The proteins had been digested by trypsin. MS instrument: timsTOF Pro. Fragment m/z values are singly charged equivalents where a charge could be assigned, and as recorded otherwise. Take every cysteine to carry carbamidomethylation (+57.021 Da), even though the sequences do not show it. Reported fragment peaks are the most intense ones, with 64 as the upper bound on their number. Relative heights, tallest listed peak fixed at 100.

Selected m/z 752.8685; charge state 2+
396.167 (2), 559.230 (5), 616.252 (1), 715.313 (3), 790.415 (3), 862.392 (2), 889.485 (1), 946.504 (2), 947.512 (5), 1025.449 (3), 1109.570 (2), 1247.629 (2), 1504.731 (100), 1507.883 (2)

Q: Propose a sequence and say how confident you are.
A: [-17.0265]-QFHYGVFYAYVK, 0.99

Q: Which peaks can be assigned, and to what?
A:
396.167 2 b3+
559.230 5 b4+
616.252 1 b5+
715.313 3 b6+
790.415 3 y6+
862.392 2 b7+
889.485 1 y7+
946.504 2 y8+
947.512 5 none
1025.449 3 b8+
1109.570 2 y9+
1247.629 2 none
1504.731 100 prec+
1507.883 2 none

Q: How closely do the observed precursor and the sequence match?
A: The mass error is +2.5 ppm, as the calculated m/z is 752.8666.

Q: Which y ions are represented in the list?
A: y6, y7, y8 and y9.